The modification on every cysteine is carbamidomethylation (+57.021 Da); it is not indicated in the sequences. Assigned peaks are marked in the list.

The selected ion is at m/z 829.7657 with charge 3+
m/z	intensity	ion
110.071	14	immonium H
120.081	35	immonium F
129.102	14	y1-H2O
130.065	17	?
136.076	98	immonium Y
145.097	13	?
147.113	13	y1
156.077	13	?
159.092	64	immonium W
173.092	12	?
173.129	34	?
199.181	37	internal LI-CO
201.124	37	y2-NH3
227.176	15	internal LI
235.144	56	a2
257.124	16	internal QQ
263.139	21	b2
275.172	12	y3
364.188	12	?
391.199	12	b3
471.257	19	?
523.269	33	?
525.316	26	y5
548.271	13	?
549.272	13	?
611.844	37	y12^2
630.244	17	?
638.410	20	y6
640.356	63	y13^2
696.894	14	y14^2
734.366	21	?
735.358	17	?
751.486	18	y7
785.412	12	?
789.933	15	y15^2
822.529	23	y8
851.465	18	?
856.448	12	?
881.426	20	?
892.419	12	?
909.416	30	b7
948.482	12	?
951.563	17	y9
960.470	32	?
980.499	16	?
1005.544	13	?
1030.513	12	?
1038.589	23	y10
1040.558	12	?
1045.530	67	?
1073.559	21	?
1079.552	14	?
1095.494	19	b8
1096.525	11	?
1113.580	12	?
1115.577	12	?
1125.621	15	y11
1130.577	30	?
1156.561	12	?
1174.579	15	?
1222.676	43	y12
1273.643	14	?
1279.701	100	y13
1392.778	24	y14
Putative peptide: YVQQENFWIGPSSEALIHLGAK 0.99
Theoretical neutral mass: 2486.2594 Da
Precursor error: +6.4 ppm
Intensity explained: 60%
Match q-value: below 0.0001
Protein match: Inactive rhomboid protein 1 (Rhbdf1, Q6PIX5)
Protein's organism: Mus musculus
Measured neutral mass: 2486.275 Da
Order not fixed by the main ion series: Y1-V2, Q4-F7, H18-L19, G20-A21

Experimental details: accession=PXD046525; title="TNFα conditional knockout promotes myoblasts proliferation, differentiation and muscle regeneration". Sample: Mus musculus. Experimental condition: material: primary myoblasts; genotype: floxed control (Tnf flox); time: 2 days differentiation; extract: cytoplasmic protein fraction. The peptides come from proteins digested with trypsin. Measured on Orbitrap Exploris 480 (HCD).